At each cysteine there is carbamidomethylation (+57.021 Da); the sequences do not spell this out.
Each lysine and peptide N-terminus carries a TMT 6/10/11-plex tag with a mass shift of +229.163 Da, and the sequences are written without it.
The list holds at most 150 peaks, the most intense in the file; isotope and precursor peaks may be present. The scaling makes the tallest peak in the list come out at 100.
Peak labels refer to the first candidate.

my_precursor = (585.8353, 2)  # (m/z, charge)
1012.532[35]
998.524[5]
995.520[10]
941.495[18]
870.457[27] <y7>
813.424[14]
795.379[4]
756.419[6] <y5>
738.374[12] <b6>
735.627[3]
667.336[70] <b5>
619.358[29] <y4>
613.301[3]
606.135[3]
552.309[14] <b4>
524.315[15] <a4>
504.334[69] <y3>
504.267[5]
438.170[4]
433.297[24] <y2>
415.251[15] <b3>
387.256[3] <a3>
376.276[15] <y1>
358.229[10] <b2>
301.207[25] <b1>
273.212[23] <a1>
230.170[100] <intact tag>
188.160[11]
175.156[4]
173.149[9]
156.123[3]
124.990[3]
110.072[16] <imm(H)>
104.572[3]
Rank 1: AGGHDAGK
Confidence: very high
Modified residues: only the fixed ones
Formula: C44[13C]8H85N13[15N]2O15
Monoisotopic mass: 1169.6559 Da
Mass error: +0.2 ppm
Matched intensity: 78%
Cleavages seen: 7 of 7
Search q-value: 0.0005
Observed mass: 1169.656 Da
Residues the ladder does not order: none

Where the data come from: The analysed material came from Homo sapiens. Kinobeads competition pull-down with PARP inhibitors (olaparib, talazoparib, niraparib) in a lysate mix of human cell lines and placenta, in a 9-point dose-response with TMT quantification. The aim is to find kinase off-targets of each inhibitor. Sample conditions: material: lysate mix of HEK293, K-562, HepG2 cells and placenta; method: kinobeads pull-down, TMT labelled. Proteins were cut into peptides with trypsin.